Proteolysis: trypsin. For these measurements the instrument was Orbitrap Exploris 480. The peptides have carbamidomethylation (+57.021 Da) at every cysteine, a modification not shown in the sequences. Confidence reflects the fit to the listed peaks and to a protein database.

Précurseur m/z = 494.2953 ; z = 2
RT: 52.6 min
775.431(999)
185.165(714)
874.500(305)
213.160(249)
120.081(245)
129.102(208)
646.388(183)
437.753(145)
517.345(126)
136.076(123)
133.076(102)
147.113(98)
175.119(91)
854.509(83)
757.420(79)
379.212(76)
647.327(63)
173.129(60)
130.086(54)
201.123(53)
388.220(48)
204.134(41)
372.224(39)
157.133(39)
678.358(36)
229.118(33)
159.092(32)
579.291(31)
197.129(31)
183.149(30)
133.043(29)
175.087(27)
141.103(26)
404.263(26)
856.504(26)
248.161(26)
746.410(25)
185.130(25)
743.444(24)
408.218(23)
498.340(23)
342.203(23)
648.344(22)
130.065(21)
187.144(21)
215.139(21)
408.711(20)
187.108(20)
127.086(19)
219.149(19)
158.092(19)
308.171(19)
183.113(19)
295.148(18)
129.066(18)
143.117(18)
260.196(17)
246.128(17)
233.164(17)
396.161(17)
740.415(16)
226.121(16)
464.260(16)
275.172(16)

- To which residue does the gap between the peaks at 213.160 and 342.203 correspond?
  With a residue mass of 129.043, glutamate (E) matches the gap of 129.043.

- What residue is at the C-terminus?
  It is lysine (K).

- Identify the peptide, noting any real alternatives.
  1. IVEELRTK (prob. 0.99)

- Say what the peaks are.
  y1-H2O: 129.102
y1-NH3: 130.086
y1: 147.113
a2: 185.165
internal-VE-CO: 201.123
b2: 213.160
internal-VE: 229.118
y2: 248.161
b3: 342.203
y6-H2O^2: 379.212
y6^2: 388.220
y3: 404.263
y7^2: 437.753
y4: 517.345
y5: 646.388
y6-H2O: 757.420
y6: 775.431
y7: 874.500

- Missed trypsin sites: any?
  Missed cleavages: 1; C-terminal to R6.

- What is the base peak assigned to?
  m/z 775.431 is identified as y6, representing the last 6 residues (EELRTK), charge 1+.

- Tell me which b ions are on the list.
  b2 and b3.